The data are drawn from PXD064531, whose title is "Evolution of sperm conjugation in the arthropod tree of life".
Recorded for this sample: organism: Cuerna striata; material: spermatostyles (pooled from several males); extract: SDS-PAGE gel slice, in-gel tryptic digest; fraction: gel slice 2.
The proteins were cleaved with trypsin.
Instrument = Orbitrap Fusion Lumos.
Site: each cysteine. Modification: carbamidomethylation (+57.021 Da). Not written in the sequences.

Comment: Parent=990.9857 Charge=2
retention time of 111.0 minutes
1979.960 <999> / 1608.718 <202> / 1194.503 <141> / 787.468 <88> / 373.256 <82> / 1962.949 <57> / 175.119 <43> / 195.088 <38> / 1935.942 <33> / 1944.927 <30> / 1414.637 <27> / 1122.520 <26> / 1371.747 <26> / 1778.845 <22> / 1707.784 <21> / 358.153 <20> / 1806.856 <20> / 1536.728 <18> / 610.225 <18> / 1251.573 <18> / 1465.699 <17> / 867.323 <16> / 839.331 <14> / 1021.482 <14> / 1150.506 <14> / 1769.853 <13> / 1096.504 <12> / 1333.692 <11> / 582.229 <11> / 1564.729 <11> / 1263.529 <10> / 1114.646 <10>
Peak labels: no ion series assigned
Hits: unassigned
Observed mass: 1979.957 Da